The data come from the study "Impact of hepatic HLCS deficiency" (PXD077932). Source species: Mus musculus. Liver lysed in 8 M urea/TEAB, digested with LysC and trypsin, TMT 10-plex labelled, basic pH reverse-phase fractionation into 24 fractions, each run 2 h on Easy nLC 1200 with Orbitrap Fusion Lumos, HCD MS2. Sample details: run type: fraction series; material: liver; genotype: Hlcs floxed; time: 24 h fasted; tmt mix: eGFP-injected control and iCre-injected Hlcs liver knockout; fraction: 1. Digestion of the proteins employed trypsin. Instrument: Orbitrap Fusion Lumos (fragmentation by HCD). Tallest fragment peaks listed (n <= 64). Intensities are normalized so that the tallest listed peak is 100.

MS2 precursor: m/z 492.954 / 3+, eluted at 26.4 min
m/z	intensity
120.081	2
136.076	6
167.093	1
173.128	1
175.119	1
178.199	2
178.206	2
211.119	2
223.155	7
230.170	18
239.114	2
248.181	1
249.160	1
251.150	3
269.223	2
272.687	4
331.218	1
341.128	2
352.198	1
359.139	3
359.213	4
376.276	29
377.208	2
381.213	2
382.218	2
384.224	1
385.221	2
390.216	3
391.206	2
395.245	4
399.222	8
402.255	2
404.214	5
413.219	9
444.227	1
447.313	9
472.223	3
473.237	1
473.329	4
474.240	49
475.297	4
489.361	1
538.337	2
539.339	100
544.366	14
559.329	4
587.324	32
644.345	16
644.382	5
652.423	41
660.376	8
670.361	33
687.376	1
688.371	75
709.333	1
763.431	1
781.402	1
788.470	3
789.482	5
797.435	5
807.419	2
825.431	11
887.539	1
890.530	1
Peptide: [TMT6plex]-EDITHIYK[TMT6plex]
Match probability: 0.99
Modifications: a TMT 6/10/11-plex tag on the N-terminus and a TMT 6/10/11-plex tag on K8
Explained intensity: 80%
Bond coverage: 7 of 7
Protein's organism: Mus musculus
Neutral mass: 1475.840 Da
Fragment matches:
mz,ion
136.076,imm(Y)
211.119,internal TH-CO
223.155,internal HI-CO
230.170,tag ion
239.114,internal TH
251.150,internal HI
331.218,a1
352.198,internal ITH
359.213,b1
376.276,y1
395.245,y4²⁺
404.214,b5-H2O²⁺
413.219,b5²⁺
474.240,b2
539.339,y2
559.329,a3
587.324,b3
652.423,y3
660.376,a4
670.361,b4-H2O
688.371,b4
789.482,y4
797.435,a5
807.419,b5-H2O
825.431,b5
890.530,y5